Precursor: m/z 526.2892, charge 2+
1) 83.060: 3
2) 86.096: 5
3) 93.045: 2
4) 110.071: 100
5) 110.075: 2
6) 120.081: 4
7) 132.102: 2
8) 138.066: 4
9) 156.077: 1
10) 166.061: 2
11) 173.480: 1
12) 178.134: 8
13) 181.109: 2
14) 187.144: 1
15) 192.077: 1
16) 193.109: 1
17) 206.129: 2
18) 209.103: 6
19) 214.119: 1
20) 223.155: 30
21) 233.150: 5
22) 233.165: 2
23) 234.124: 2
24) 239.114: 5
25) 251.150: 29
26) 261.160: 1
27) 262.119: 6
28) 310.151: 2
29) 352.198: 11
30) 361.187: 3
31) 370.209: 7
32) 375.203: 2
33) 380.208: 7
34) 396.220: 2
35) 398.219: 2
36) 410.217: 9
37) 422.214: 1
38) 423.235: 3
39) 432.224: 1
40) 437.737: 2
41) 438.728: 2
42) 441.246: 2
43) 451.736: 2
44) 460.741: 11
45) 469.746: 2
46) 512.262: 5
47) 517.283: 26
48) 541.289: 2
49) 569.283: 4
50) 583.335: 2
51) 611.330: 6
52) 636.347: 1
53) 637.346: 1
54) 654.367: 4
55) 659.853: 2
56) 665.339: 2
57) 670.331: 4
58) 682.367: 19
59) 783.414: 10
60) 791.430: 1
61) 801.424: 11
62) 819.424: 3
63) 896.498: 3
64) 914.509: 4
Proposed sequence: HLFNVAHTL (firm, 99%)
Modified residues: none; Formula: C49H74N14O12; Theoretical neutral mass: 1050.5611 Da; Mass error: +2.6 ppm; Intensity explained: 87%; Bonds covered: 8 of 8; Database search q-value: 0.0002; From protein: Multifunctional protein CAD (CAD, P27708); Organism: Homo sapiens; Precursor neutral mass: 1050.564 Da; Order not shown by the fragments: none
Identified fragments:
132.102  y1
233.150  y2
370.209  y3
441.246  y4
801.424  y7
914.509  y8
251.150  b2
398.219  b3
512.262  b4
611.330  b5
682.367  b6
819.424  b7
410.217  b7 2+
460.741  b8 2+
352.198  y3-H2O
423.235  y4-H2O
636.347  y6-H2O
783.414  y7-H2O
896.498  y8-H2O
380.208  b3-H2O
665.339  b6-NH3
451.736  b8-H2O 2+
223.155  a2
583.335  a5
791.430  a7
517.283  p-H2O 2+
181.109  int AH-CO
209.103  int AH
214.119  int NV
233.165  int LF-CO
234.124  int FN-CO
239.114  int HT
261.160  int LF
262.119  int FN
310.151  int AHT
361.187  int FNV
375.203  int LFN
422.214  int NVAH
432.224  int FNVA
86.096  imm L/I
110.071  imm H
120.081  imm F

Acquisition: Organism: Homo sapiens. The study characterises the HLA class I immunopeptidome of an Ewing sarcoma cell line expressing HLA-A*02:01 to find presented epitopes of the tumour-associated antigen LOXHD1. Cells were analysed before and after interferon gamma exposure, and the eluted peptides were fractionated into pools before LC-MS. The sample: run type: fraction series; strain: SK-N-MC expressing HLA-A*02:01; material: cells; health: Ewing sarcoma; treatment: interferon gamma; dose: 100 IU/mL; time: 24 h; extract: HLA class I peptides (bb7.2 immunoprecipitation); fraction: 2. No protease was added before measurement. The spectra come from Orbitrap Fusion, and fragmentation was by HCD.